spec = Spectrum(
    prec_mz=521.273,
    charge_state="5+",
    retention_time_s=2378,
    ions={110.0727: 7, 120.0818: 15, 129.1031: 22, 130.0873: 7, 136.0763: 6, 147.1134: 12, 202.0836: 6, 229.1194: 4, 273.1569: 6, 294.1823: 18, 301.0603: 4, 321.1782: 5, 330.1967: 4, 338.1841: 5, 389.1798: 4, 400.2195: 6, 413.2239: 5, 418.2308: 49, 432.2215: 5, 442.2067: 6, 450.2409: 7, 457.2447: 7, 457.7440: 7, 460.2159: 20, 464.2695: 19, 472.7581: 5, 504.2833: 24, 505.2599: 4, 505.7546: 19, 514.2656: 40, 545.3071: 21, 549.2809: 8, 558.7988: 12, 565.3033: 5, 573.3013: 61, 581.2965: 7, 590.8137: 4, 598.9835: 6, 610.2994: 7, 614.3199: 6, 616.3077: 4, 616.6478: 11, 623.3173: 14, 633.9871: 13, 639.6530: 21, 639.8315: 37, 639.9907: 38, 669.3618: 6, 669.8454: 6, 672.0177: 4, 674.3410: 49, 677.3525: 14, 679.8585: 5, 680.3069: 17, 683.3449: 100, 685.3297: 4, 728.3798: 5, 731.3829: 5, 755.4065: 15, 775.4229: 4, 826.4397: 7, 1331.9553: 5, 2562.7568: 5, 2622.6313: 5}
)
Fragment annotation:
ion	m/z
y1	147.1134
y3	321.1782
y4	418.2308
y7	755.4065
y8	826.4397
y9²⁺	457.2447
y10²⁺	514.2656
y12³⁺	413.2239
y18³⁺	639.6530
y19³⁺	677.3525
b4	460.2159
b5	573.3013
b11²⁺	639.8315
b12²⁺	683.3449
b17³⁺	616.6478
y1-H2O	129.1031
y1-NH3	130.0873
y4-H2O	400.2195
y10-H2O²⁺	505.2599
y10-NH3²⁺	505.7546
b4-H2O	442.2067
b6-NH3	669.3618
b12-H2O²⁺	674.3410
a4	432.2215
a5	545.3071
internal NS	202.0836
internal SHI	338.1841
Imm-H	110.0727
Imm-Y	136.0763
y9²⁺ isotope	457.7440
y18³⁺ isotope	639.9907
Proposed sequence: ERSSLLASRYDSPINSASHIPSSK
Assignment confidence: 0.99
Elemental formula: C110H180N34O39; Share of listed intensity explained: 70%; From protein: Actin-binding LIM protein 1 (ABLIM1, O14639); Position in protein: 629-652; Taxon: Homo sapiens; Observed mass: 2601.329 Da

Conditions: Sample species: Homo sapiens. Proteins were proteolysed with trypsin. Fragmentation mode: HCD.